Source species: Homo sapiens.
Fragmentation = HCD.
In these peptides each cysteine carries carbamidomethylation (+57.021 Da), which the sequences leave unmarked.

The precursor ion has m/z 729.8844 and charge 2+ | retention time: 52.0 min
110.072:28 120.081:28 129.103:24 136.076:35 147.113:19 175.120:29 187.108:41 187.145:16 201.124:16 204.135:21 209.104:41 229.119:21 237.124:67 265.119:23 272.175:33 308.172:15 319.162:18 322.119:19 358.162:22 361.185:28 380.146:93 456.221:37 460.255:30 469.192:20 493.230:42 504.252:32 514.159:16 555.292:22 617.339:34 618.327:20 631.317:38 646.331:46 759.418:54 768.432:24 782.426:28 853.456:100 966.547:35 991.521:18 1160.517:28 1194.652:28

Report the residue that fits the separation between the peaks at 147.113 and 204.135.
The gap is 57.022, which matches glycine (G), residue mass 57.021.

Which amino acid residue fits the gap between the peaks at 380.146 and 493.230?
Spacing 113.084 -> leucine or isoleucine (L/I), residue mass 113.084.

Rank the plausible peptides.
TYDLIANIVHDGK, 0.99

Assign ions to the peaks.
110.07 Imm-H
129.10 y1-18
136.08 Imm-Y
147.11 y1
187.11 y2-17
201.12 int(DL-28)
204.14 y2
229.12 int(DL)
237.12 a2
265.12 b2
319.16 y3
380.15 b3
456.22 y4
493.23 b4
555.29 y5
853.46 y8
966.55 y9
1194.65 y11